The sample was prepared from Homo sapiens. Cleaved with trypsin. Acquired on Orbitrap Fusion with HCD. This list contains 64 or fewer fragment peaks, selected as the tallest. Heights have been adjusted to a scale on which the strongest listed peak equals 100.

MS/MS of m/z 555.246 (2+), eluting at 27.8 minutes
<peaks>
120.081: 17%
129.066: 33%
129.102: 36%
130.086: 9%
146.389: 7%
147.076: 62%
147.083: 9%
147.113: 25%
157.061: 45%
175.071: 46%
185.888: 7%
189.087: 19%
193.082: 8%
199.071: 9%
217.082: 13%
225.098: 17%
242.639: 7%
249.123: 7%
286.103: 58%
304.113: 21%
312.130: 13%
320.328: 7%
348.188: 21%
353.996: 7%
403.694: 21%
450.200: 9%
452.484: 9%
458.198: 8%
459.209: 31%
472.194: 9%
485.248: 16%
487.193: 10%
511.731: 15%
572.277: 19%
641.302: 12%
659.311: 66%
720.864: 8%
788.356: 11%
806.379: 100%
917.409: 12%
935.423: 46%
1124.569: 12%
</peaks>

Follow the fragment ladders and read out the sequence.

A neutral mass of 1108.477 Da follows from the precursor at m/z 555.246 with charge 2+.

From a start of water plus a proton (19.018), the y ions read from the C-terminal end:
y1 147.113: +128.095 = K
y3 348.188: +201.075 = a gap consistent with N + S
y4 485.248: +137.060 = H
y5 572.277: +87.029 = S
y6 659.311: +87.034 = S
y7 806.379: +147.068 = F
y8 935.423: +129.044 = E
Beyond the last y ion, up to the whole peptide (MH+): 174.06 = a gap consistent with A + C, or S + S

Reading the b ions from the N-terminus, with a proton (1.007) as the start:
b2 175.071: +174.064 = a gap consistent with A + C, or S + S
b3 304.113: +129.042 = E

Combined: {174.064}EFSSH{201.075}K. These steps give only the mass of each gap.

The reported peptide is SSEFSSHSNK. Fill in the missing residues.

The gap of 174.064 is SS, calculated 174.064.
The gap of 201.075 is SN, calculated 201.075.
Total: 1108.479 Da calculated, 1108.477 Da from the precursor.

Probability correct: 99%
What each peak is: 120.081 [immonium F] | 129.102 [y1-H2O] | 130.086 [y1-NH3] | 147.076 [a2] | 147.113 [y1] | 157.061 [b2-H2O] | 175.071 [b2] | 189.087 [internal SE-CO] | 199.071 [internal SE-H2O] | 217.082 [internal SE] | 225.098 [internal SH] | 286.103 [b3-H2O] | 304.113 [b3] | 312.130 [internal SSH] | 348.188 [y3] | 403.694 [y7 2+] | 459.209 [y8-H2O 2+] | 485.248 [y4] | 511.731 [y9 2+] | 572.277 [y5] | 641.302 [y6-H2O] | 659.311 [y6] | 806.379 [y7] | 917.409 [y8-H2O] | 935.423 [y8]